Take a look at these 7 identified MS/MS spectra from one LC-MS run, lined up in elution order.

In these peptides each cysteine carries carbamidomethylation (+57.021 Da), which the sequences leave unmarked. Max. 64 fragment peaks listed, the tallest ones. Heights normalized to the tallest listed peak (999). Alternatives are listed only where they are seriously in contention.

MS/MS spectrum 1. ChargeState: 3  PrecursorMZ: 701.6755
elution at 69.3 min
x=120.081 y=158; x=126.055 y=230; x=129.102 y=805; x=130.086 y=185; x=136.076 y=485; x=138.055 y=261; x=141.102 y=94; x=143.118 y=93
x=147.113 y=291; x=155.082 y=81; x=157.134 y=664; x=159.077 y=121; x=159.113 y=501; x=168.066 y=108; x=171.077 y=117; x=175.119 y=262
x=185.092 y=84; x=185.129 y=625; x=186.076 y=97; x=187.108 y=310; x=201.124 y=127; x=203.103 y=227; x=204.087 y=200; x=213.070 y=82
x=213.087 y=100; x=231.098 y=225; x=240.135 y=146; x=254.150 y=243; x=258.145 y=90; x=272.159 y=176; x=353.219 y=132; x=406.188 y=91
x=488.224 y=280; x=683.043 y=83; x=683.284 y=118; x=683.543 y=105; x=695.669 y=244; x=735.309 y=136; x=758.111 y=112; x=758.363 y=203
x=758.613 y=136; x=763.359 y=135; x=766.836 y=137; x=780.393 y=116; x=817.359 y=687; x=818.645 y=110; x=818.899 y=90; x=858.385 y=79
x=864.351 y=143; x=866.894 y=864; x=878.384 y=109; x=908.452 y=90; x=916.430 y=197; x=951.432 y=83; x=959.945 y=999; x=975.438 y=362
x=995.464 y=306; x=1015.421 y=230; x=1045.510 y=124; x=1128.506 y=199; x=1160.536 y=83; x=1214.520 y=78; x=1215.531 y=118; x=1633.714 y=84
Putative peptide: IASVVTENEDHQYEQNVK
Confidence: near certain
Identified fragments: y16^2+ (959.945), y14^2+ (866.894), y1-H2O (129.102), y13^2+ (817.359), a2 (157.134), b2 (185.129), int. SV-CO (159.113), imm(Y) (136.076), int. SV (187.108), y17^2+ (995.464), y1 (147.113), prec-H2O^3+ (695.669), b3-H2O (254.150), int. TE-CO (203.103), int. TE (231.098), y15^2+ (916.430), y1-NH3 (130.086), b3 (272.159), int. ASV-H2O (240.135), y12^2+ (766.836), y6-NH3 (763.359), b4-H2O (353.219), int. VT (201.124), y8 (1045.510), int. AS (159.077), y6 (780.393), int. TE-H2O (213.087), int. ASV (258.145), y7 (908.452), y13 (1633.714), y9 (1160.536), y16-NH3^2+ (951.432), y14-NH3^2+ (858.385)

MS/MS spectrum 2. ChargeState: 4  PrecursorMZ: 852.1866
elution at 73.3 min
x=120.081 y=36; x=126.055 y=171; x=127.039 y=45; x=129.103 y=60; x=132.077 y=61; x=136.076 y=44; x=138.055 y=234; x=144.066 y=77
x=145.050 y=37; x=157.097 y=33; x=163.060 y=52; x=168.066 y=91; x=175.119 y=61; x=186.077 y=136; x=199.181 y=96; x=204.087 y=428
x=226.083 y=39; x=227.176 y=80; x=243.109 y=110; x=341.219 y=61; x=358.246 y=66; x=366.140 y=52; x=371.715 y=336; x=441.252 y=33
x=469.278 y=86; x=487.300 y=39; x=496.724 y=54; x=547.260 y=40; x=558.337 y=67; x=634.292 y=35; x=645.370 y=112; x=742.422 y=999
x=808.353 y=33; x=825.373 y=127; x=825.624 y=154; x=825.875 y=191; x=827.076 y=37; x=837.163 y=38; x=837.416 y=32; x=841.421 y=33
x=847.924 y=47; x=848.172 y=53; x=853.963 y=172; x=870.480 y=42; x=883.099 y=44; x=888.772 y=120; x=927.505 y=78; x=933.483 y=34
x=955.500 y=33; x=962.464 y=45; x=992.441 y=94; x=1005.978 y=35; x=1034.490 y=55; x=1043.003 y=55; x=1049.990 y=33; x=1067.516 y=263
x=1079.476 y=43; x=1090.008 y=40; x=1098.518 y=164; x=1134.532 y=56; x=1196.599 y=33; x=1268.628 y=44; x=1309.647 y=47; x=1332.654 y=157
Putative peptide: LLNQPPPQPVHHQQYPTSGTGNSGQPSAAQLR
Confidence: very likely
Identified fragments: y7 (742.422), y7^2+ (371.715), b25^2+ (1332.654), b25^3+ (888.772), y6 (645.370), int. NQ (243.109), a2 (199.181), b4 (469.278), b2 (227.176), y9 (927.505), y5 (558.337), b3 (341.219), y1 (175.119), prec-NH3^4+ isotope (848.172), prec-NH3^4+ (847.924), imm(Y) (136.076), b24^2+ (1268.628), y8 (870.480), y4 (487.300), b23^3+ (827.076), b22^2+ (1196.599)

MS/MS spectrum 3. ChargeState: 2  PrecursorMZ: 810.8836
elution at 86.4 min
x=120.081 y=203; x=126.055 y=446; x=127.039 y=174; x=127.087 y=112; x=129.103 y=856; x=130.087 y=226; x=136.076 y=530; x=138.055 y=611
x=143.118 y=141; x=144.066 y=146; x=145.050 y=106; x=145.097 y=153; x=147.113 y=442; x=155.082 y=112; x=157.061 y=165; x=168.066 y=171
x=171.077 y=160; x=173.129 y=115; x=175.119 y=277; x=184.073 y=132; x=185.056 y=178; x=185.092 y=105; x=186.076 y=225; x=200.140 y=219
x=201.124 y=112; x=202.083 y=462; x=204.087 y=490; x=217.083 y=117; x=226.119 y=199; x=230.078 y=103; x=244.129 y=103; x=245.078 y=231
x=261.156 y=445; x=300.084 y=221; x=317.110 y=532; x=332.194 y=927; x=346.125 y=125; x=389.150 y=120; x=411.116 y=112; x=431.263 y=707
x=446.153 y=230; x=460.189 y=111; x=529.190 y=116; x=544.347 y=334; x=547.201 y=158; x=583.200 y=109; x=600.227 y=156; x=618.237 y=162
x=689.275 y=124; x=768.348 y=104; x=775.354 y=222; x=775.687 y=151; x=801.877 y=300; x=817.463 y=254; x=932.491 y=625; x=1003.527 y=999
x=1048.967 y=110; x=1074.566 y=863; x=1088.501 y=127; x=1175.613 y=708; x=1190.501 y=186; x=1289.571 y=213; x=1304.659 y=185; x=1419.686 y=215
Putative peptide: SNDETAADCIIVANK
Confidence: near certain
Identified fragments: y9 (1003.527), y3 (332.194), y10 (1074.566), y1-H2O (129.103), y11 (1175.613), y4 (431.263), y8 (932.491), b3 (317.110), b2 (202.083), y2 (261.156), y1 (147.113), y5 (544.347), prec-H2O^2+ (801.877), y7 (817.463), int. DE (245.078), b4 (446.153), y1-NH3 (130.087), b3-NH3 (300.084), y13 (1419.686), b12 (1289.571), b11 (1190.501), y12 (1304.659), b2-NH3 (185.056), b6 (618.237), b5 (547.201), b6-H2O (600.227), b2-H2O (184.073), int. DET (346.125), b7 (689.275), int. DCI (389.150), int. DE-CO (217.083), b5-H2O (529.190), int. ADCI (460.189), int. ND (230.078), y2-NH3 (244.129)

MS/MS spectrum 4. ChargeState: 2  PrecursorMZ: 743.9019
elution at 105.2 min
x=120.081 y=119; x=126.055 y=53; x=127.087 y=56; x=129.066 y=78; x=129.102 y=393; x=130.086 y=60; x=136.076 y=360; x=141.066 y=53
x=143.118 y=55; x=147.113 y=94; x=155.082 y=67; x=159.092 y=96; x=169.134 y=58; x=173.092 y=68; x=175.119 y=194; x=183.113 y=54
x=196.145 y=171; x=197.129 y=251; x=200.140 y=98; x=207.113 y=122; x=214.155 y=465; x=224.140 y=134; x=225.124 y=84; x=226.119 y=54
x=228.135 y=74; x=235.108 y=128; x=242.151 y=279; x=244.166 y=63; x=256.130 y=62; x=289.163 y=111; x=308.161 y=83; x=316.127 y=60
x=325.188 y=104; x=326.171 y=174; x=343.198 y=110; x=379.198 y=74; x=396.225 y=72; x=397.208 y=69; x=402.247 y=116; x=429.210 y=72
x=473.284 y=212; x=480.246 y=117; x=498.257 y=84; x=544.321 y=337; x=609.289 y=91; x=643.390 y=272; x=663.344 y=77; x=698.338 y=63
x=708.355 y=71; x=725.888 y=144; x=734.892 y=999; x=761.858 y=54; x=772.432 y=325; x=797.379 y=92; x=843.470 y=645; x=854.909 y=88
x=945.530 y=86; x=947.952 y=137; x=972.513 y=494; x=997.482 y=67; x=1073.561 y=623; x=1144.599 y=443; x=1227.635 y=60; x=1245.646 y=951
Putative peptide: QLTATEAEVAALNR
Confidence: near certain
Identified fragments: prec-H2O^2+ (734.892), y12 (1245.646), y8 (843.470), y10 (1073.561), y9 (972.513), a2 (214.155), y11 (1144.599), y5 (544.321), y7 (772.432), b2 (242.151), y6 (643.390), y4 (473.284), y1 (175.119), b3-NH3 (326.171), b2-H2O (224.140), y3 (402.247), y2 (289.163), b3 (343.198), b3-H2O (325.188), int. LN-CO (200.140), b5-NH3 (498.257), b2-NH3 (225.124), int. LN (228.135), b4-H2O (396.225), b4-NH3 (397.208), int. TA (173.092), int. TA-H2O (155.082), b10-NH3 (997.482), b7-NH3 (698.338), y12-H2O (1227.635)

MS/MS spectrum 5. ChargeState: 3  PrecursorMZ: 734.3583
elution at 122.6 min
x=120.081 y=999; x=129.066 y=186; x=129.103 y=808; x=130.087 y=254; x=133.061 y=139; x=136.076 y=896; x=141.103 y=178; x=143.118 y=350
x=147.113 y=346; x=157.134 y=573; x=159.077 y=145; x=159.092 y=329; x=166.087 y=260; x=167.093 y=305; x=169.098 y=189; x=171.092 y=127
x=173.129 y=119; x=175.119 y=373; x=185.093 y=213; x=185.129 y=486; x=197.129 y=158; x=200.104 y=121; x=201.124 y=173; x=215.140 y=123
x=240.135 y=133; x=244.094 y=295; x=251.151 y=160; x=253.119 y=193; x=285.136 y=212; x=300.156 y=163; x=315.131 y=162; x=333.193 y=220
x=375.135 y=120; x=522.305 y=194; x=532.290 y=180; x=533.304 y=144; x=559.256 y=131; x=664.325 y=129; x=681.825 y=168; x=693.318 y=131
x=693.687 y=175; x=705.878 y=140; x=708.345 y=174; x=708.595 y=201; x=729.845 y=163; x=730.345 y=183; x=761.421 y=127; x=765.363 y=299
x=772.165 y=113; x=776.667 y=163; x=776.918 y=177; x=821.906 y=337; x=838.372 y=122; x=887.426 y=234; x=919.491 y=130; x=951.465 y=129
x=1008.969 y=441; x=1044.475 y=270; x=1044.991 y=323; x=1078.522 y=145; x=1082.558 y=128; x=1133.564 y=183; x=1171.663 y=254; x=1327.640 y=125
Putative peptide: IADQMIAMGHSDNATIAQWK
Confidence: near certain
Identified fragments: y1-H2O (129.103), a2 (157.134), b2 (185.129), y18^2+ (1008.969), y1 (147.113), y15^2+ (821.906), imm(W) (159.092), y14^2+ (765.363), y1-NH3 (130.087), y16^2+ (887.426), y2 (333.193), y10 (1133.564), y13^2+ isotope (730.345), y4 (532.290), y13^2+ (729.845), b3 (300.156), int. ADQ (315.131), b5 (559.256), y12^2+ (664.325), y12 (1327.640), int. DQM (375.135)

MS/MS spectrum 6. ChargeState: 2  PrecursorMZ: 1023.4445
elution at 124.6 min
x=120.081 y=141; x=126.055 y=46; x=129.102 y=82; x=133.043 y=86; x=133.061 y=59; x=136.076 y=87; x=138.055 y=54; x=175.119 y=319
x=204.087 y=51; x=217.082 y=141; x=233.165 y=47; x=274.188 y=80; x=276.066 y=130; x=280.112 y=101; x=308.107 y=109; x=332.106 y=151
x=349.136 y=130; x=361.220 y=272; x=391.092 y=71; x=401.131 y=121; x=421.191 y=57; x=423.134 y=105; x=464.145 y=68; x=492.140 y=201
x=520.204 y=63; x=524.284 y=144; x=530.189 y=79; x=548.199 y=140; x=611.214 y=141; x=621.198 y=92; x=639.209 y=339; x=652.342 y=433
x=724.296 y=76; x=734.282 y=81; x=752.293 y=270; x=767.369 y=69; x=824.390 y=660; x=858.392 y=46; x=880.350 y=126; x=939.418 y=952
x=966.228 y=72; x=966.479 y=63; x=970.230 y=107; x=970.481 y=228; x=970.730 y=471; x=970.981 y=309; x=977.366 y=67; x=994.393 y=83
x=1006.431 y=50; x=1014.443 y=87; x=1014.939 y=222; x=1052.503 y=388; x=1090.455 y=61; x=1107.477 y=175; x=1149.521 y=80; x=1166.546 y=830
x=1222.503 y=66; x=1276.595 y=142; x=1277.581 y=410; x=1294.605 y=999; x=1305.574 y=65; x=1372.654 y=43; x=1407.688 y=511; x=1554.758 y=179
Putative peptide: TDDCFIQNIDGDQYSVR
Confidence: near certain
Identified fragments: y11 (1294.605), y8 (939.418), y10 (1166.546), y7 (824.390), y12 (1407.688), y5 (652.342), y11-NH3 (1277.581), y9 (1052.503), b5 (639.209), y1 (175.119), y3 (361.220), b6 (752.293), prec-NH3^2+ (1014.939), b4 (492.140), y13 (1554.758), b9 (1107.477), b3 (332.106), y4 (524.284), y11-H2O (1276.595), b2 (217.082), imm(F) (120.081), a5 (611.214), int. DC (276.066), b7 (880.350), int. CF (308.107), int. DCF (423.134), int. CF-CO (280.112), b5-H2O (621.198), prec-H2O^2+ (1014.443), imm(Y) (136.076), imm(C(cam)) (133.043), b8 (994.393), b6-H2O (734.282), y10-NH3 (1149.521), y2 (274.188), a6 (724.296), int. DDC (391.092), y6 (767.369), a4 (464.145), b8-NH3 (977.366), b10 (1222.503), b9-NH3 (1090.455), int. CFI (421.191)

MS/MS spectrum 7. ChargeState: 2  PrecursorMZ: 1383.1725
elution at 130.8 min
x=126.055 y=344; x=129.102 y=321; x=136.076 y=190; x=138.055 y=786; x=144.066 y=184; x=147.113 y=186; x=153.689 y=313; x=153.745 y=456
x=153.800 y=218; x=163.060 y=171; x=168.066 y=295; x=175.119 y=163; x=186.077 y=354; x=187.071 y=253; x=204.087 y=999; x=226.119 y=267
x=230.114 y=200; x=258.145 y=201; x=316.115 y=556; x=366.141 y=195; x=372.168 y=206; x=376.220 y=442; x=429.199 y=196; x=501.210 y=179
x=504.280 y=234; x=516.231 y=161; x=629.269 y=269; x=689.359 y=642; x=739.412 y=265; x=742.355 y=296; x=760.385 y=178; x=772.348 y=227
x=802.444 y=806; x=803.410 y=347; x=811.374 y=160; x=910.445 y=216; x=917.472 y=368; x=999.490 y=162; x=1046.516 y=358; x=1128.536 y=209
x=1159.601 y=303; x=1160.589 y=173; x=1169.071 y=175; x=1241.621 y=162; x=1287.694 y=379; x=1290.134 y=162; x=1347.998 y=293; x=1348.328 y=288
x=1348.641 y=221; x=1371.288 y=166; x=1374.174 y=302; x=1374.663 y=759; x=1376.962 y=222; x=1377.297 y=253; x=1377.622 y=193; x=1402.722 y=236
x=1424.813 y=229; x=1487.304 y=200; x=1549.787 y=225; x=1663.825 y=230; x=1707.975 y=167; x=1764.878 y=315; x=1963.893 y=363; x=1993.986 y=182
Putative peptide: ADELSQQTQTNFDKLEDLGQQTQK
Confidence: near certain
Identified fragments: y7 (802.444), prec-NH3^2+ (1374.663), y6 (689.359), b3 (316.115), y3 (376.220), y11 (1287.694), y8 (917.472), b17 (1963.893), y9 (1046.516), y1-H2O (129.102), y15 (1764.878), y10 (1159.601), prec-H2O^2+ (1374.174), b2 (187.071), y12 (1402.722), y4 (504.280), y14 (1663.825), b7 (772.348), y13 (1549.787), y2-NH3 (258.145), int. QT (230.114), b4 (429.199), y1 (147.113), y17 (1993.986), y20^2+ (1169.071), y22^2+ (1290.134), b5 (516.231)

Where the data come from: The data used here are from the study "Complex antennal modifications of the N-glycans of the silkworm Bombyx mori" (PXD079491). organism=Bombyx mori. The study characterises the N-glycome and N-glycoproteome of the silkworm Bombyx mori larvae and pupae, including virus-susceptible and virus-resistant strains, and finds glucuronylated and phosphorylcholine-modified glycans. The deposited run is a HILIC-enriched tryptic glycopeptide sample used to identify which proteins carry these glycans. Conditions of this sample: extract: HILIC glycopeptide enrichment, trypsin in-solution digest. Digestion protease: trypsin. Instrument: Q Exactive HF (fragmentation by HCD).